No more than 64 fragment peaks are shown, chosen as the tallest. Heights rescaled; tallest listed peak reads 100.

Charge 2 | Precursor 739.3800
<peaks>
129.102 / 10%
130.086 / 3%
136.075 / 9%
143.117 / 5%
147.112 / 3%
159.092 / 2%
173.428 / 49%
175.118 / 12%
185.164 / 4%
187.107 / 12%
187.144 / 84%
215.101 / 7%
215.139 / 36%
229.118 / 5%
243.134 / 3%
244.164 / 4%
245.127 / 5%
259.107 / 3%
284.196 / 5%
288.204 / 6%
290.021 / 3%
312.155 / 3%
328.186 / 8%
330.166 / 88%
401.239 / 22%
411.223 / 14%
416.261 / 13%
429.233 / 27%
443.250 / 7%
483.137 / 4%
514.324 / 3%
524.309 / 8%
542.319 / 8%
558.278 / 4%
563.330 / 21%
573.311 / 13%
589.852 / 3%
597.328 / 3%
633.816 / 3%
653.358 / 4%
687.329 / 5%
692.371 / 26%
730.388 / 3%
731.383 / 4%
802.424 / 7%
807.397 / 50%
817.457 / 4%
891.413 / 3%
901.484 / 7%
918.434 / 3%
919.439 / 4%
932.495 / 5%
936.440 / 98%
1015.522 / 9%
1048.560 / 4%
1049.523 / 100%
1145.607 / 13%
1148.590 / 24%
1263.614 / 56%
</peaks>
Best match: TLDVLEDEFGAIR, probability 99%
Mods: none | Formula: C65H104N16O23 | Share of listed intensity explained: 78% | Bonds covered: 10 of 12 | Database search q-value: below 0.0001 | Source protein: Ribosome-recycling factor (frr, C0D0F4) | Protein's organism: [Clostridium] asparagiforme | Order not shown by the fragments: T1-L2, G10-A11
Assignments: 175.118 [y1] | 187.107 [int DV-CO] | 187.144 [a2] | 215.101 [int DV] | 215.139 [b2] | 229.118 [int LD] | 243.134 [int LE] | 288.204 [y2] | 312.155 [b3-H2O] | 328.186 [int LDV] | 330.166 [b3] | 401.239 [a4] | 411.223 [b4-H2O] | 416.261 [y4] | 429.233 [b4] | 514.324 [a5] | 524.309 [b5-H2O] | 542.319 [b5] | 563.330 [y5] | 692.371 [y6] | 807.397 [y7] | 918.434 [y8-H2O] | 919.439 [y8-H2O iso1] | 936.440 [y8] | 1049.523 [y9] | 1148.590 [y10] | 1263.614 [y11]

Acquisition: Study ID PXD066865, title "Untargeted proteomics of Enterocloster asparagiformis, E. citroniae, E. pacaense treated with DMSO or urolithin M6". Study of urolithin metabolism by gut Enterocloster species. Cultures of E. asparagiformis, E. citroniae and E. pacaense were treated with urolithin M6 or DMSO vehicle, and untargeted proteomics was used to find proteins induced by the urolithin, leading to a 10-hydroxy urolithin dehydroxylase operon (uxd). Recorded for this sample: material: cell lysate; treatment: vehicle (DMSO); time: 4 h. enzyme=trypsin. Instrument used: Orbitrap Fusion.